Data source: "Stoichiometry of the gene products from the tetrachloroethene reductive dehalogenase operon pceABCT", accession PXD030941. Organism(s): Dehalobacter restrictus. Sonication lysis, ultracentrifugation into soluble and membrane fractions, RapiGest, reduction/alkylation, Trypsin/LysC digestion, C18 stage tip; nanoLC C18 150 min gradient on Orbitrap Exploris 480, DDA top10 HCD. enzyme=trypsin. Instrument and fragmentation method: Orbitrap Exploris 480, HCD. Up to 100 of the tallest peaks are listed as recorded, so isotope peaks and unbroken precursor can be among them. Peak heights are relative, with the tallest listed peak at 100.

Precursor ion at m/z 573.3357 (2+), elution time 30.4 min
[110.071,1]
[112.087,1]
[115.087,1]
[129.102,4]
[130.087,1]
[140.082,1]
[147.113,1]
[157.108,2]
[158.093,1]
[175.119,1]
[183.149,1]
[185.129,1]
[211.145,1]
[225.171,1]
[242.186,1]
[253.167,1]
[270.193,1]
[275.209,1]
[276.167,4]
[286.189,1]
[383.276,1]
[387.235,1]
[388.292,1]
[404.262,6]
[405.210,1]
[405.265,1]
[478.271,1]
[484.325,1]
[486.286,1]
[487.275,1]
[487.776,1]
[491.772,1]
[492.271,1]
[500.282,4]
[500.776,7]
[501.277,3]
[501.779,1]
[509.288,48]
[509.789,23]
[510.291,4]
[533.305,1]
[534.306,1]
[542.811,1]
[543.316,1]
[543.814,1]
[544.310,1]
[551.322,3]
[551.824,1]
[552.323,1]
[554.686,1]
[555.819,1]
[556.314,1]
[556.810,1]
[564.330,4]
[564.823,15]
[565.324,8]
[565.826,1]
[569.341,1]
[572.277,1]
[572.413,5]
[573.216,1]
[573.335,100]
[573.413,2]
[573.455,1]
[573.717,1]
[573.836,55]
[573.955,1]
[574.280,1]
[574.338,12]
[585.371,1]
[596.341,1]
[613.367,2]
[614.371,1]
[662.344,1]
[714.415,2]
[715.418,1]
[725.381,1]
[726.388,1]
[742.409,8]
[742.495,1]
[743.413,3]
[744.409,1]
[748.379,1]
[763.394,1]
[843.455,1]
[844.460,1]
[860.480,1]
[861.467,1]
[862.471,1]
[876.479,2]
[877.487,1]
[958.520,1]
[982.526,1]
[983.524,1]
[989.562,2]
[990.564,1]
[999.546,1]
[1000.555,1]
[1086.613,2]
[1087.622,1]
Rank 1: RIITEETRK
P(correct): 0.99
Mods: none; Calculated mass: 1144.6564 Da; Mass error: +0.4 ppm; Matched intensity: 47%; Backbone bonds with an ion: 8 of 8; Source protein: Ketol-acid reductoisomerase (NADP(+)) (ilvC, A0A857DHG1); Observed mass: 1144.657 Da; Order taken from the database: none
Fragment annotation:
| m/z | ion |
|---|---|
| 147.11 | y1 |
| 404.26 | y3 |
| 533.31 | y4 |
| 662.34 | y5 |
| 763.39 | y6 |
| 876.48 | y7 |
| 989.56 | y8 |
| 270.19 | b2 |
| 383.28 | b3 |
| 484.33 | b4 |
| 613.37 | b5 |
| 742.41 | b6 |
| 843.46 | b7 |
| 500.28 | b8++ |
| 129.10 | y1-H2O |
| 130.09 | y1-NH3 |
| 286.19 | y2-NH3 |
| 387.24 | y3-NH3 |
| 253.17 | b2-NH3 |
| 596.34 | b5-NH3 |
| 725.38 | b6-NH3 |
| 982.53 | b8-NH3 |
| 491.77 | b8-NH3++ |
| 585.37 | a5 |
| 714.42 | a6 |
| 564.33 | precursor-H2O++ |
| 564.82 | precursor-NH3++ |
| 573.34 | precursor++ |
| 112.09 | R-NH3 immonium |
| 405.27 | y3 13C |
| 492.27 | b8-NH3++ 13C |
| 534.31 | y4 13C |
| 565.32 | precursor-NH3++ 13C |
| 565.83 | precursor-NH3++ 13C2 |
| 614.37 | b5 13C |
| 715.42 | a6 13C |
| 726.39 | b6-NH3 13C |
| 743.41 | b6 13C |
| 844.46 | b7 13C |
| 877.49 | y7 13C |
| 983.52 | b8-NH3 13C |
| 990.56 | y8 13C |